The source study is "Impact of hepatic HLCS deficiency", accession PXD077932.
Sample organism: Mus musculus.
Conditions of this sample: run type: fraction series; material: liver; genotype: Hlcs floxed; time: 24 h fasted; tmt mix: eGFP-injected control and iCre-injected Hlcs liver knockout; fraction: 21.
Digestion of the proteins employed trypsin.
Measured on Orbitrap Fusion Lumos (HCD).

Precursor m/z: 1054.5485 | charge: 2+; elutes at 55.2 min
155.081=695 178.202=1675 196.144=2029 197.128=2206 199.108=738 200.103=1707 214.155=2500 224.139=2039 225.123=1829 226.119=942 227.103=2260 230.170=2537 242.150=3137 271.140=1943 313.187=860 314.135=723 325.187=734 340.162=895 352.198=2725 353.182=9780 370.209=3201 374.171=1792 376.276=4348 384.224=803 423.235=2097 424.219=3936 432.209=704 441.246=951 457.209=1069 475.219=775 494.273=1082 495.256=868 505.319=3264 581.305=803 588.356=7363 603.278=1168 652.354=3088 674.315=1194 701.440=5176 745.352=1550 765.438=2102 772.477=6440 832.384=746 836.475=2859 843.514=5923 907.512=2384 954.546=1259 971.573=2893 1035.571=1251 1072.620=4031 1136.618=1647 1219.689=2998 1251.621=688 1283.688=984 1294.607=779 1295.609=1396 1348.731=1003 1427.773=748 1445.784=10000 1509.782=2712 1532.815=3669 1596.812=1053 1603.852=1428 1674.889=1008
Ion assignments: 376.276 y1+ +K(+229.16), 505.319 y2+ +E, 652.354 y3+ +M(+15.99), 765.438 y4+ +I, 836.475 y5+ +A, 907.512 y6+ +A, 1035.571 y7+ +Q, 1136.618 y8+ +T, 1283.688 y9+ +F, 1509.782 y11+ +PE, 1596.812 y12+ +S, 242.150 b2+ +QL, 370.209 b3+ +Q, 441.246 b4+ +A, 588.356 y3-CH4SO+, 701.440 y4-CH4SO+, 772.477 y5-CH4SO+, 843.514 y6-CH4SO+, 971.573 y7-CH4SO+, 1072.620 y8-CH4SO+, 1219.689 y9-CH4SO+, 1348.731 y10-CH4SO+, 1445.784 y11-CH4SO+, 1532.815 y12-CH4SO+, 1603.852 y13-CH4SO+, 1674.889 y14-CH4SO+, 224.139 b2-H2O+, 225.123 b2-NH3+, 352.198 b3-H2O+, 353.182 b3-NH3+, 423.235 b4-H2O+, 424.219 b4-NH3+, 494.273 b5-H2O+, 495.256 b5-NH3+, 581.305 b6-H2O+, 214.155 a2+, 199.108 PE-CO internal, 200.103 QA internal, 227.103 PE internal, 271.140 QAA internal, 313.187 LQA internal, 314.135 SPE internal, 374.171 PEF internal, 384.224 LQAA internal, 475.219 PEFT internal, 603.278 PEFTQ internal, 674.315 PEFTQA internal, 230.170 cleaved tag
Likeliest peptide: QLQAASPEFTQAAIM(+15.99)EK(+229.16)
Probability: 0.99
Modifications: oxidation on M15 and a TMT 6/10/11-plex tag on K17
Molecular formula: C89[13C]4H151N22[15N]O30S
From protein: Aromatic-L-amino-acid decarboxylase (Ddc, O88533)
Neutral mass: 2107.082 Da
Residues whose order the peaks leave open: Q1-L2, P7-E8